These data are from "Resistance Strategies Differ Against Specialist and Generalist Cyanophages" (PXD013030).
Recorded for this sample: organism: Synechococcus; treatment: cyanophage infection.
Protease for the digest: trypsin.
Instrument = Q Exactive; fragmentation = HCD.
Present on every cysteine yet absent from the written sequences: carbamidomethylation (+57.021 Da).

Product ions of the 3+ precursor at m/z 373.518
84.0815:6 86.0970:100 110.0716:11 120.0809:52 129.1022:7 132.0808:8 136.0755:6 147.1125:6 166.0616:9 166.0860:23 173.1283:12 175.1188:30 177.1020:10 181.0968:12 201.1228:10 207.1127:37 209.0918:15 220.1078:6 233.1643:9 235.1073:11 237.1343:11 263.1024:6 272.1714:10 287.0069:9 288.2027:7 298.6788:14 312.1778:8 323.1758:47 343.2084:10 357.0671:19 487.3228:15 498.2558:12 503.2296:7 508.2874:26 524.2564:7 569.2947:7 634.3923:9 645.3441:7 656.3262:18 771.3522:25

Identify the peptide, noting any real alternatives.
LSFDSAWHR
Estimated confidence: very high, 99%
Other contenders: none found

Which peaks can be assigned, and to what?
ion	m/z
imm L/I	86.0970
imm H	110.0716
imm F	120.0809
a2	173.1283
y1	175.1188
b2	201.1228
internal SF-CO	207.1127
internal SF	235.1073
internal FD	263.1024
y2	312.1778
y3	498.2558
y8++	503.2296
y4	569.2947
y5	656.3262
y6	771.3522